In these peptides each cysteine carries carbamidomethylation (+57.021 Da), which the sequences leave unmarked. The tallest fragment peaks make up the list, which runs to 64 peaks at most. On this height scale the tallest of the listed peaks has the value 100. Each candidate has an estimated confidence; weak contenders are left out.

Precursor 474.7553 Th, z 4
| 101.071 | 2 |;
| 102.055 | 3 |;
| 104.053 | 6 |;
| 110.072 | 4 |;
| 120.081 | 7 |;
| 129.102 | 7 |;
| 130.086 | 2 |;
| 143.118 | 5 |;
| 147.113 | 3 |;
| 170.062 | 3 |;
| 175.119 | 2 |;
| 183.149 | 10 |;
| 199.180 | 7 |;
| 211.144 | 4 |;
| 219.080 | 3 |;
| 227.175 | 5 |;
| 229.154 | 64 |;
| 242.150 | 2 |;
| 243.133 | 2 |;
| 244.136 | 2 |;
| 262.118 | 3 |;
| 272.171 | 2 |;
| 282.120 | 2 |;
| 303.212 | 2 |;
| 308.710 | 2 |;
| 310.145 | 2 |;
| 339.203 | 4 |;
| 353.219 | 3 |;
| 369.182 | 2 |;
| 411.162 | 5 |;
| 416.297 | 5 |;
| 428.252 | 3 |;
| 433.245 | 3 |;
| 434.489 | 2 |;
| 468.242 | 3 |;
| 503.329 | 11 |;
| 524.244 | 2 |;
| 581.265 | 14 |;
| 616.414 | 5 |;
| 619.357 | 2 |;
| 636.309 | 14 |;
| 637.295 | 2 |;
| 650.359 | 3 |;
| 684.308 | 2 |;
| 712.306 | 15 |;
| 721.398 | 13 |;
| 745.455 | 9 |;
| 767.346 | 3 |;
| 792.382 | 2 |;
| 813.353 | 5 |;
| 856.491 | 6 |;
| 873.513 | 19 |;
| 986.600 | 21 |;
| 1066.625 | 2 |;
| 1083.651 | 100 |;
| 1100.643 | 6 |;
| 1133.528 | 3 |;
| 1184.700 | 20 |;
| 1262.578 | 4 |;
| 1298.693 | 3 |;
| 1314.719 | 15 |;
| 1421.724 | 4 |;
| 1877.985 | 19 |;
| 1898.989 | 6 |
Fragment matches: 147.113 is y1, 303.212 is y2, 416.297 is y3, 503.329 is y4, 616.414 is y5, 308.710 is y5^2+, 745.455 is y6, 873.513 is y7, 986.600 is y8, 1083.651 is y9, 1184.700 is y10, 282.120 is b3, 411.162 is b4, 524.244 is b5, 581.265 is b6, 712.306 is b7, 813.353 is b8, 129.102 is y1-H2O, 130.086 is y1-NH3, 856.491 is y7-NH3, 428.252 is y7-H2O^2+, 1066.625 is y9-NH3, 1133.528 is b11-H2O, 1262.578 is b12-H2O, 684.308 is a7, 183.149 is internal PL-CO, 211.144 is internal PL, 242.150 is internal LQ, 243.133 is internal EL, 339.203 is internal PLQ, 468.242 is internal PLQE, 101.071 is imm Q, 102.055 is imm E, 104.053 is imm M, 110.072 is imm H
Proposed peptides:
1. SGHELGMTPLQELSLRK 0.99
Modifications: none; Elemental formula: C81H138N24O26S; Theoretical neutral mass: 1894.9935 Da; Precursor mass error: -0.7 ppm; Intensity explained: 60%; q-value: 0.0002; Protein's organism: Homo sapiens; Observed mass: 1894.992 Da

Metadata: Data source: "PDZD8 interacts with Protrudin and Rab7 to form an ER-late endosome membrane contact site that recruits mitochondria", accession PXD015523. Taxon: Homo sapiens. Sample conditions: strain: HCT116; material: cells; treatment: DSP crosslinking; extract: immunoprecipitation, on-bead tryptic digest. The protease here was trypsin. Tandem mass spectra were obtained on Q Exactive Plus. Fragments with a clear isotope pattern were recalculated as singly charged ions.